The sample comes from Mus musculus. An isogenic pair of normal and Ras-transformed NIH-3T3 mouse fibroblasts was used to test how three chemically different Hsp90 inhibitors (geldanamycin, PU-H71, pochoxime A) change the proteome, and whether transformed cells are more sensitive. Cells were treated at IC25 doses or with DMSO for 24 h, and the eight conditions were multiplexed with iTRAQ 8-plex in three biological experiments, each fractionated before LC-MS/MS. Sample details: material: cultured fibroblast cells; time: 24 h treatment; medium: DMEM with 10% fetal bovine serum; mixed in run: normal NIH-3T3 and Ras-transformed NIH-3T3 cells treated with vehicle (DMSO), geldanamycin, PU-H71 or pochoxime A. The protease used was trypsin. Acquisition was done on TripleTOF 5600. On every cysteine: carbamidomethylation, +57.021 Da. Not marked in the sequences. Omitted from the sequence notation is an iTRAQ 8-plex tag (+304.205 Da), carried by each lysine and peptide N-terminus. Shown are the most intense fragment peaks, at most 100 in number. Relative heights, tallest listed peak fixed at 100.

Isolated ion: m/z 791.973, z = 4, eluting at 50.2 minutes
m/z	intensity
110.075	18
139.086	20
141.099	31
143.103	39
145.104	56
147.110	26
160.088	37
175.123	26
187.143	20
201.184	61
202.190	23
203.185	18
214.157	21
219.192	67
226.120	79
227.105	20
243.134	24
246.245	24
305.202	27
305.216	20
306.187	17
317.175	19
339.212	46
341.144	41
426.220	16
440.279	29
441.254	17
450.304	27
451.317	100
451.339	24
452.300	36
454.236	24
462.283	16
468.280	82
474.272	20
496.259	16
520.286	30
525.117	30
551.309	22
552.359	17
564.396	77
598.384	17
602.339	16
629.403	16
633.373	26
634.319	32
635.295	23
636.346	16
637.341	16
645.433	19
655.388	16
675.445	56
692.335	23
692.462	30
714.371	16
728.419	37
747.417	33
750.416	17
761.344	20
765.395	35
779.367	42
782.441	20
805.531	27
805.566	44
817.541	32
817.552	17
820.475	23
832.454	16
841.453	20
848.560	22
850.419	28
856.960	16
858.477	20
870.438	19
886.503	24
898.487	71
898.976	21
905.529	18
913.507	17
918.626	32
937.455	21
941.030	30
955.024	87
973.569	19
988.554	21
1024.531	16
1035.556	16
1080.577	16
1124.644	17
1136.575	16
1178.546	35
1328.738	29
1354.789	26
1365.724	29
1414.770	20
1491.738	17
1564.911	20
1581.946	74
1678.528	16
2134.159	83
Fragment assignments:
mz,ion
451.317,y1 +K
564.396,y2 +L
692.462,y3 +Q
805.531,y4 +L
918.626,y5 +L
468.280,b1 +Y
1354.789,b6
728.419,b7++ +T
841.453,b9++ +PE
898.487,b10++ +N
955.024,b11++ +L
2134.159,b13 +PQ
675.445,y3-NH3
832.454,b9-H2O++
440.279,a1
341.144,internal PEN
988.554,internal PEDKIT
Top hit: YPEDKITPENLPQILLQLK
Confidence in the match: very strong
Alternatives: none in contention
PTMs: only the fixed ones
Calculated mass: 3163.8625 Da
Matched intensity: 28%
Backbone bonds with an ion: 12 of 18
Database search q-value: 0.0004
Residues the ladder does not order: P2-I6, P8-E9, P12-Q13